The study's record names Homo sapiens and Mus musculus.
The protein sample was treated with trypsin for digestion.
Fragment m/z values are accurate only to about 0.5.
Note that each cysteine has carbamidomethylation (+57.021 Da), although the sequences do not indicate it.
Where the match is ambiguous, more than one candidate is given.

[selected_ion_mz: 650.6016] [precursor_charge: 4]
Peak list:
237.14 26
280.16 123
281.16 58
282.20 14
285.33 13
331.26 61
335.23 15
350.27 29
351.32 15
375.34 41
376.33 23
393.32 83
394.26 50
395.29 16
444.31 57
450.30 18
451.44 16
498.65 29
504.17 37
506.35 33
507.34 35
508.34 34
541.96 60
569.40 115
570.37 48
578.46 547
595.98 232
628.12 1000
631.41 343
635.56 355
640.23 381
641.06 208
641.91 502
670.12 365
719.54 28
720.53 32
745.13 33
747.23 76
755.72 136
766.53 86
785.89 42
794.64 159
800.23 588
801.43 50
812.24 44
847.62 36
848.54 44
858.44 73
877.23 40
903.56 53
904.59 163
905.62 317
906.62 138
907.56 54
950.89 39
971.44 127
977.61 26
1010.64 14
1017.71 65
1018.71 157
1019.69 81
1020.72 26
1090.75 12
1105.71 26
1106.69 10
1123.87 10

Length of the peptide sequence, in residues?
26 amino acid residues.

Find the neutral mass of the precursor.
The m/z less the proton mass (1.00728), all multiplied by 4, is 2598.377 Da.

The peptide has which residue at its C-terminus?
Lysine [K].

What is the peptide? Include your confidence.
TTTGNKVFGALK(+43.01)GAVDGGLSIPHSTK
Confidence: very likely, 85%
Next best: nothing close

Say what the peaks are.
800.23: y24+++
640.23: b20+++
670.12: y14++
631.41: b12++
755.72: y15++
569.40: y5
766.53: y23+++
570.37: y5 isotope
812.24: y16++
847.62: y17++
745.13: b15++
977.61: b10
335.23: y3

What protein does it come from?
Large ribosomal subunit protein uL18 (RPL5, P46777, Homo sapiens), residues 153 to 178 (not unique: other genes encoding it, 1).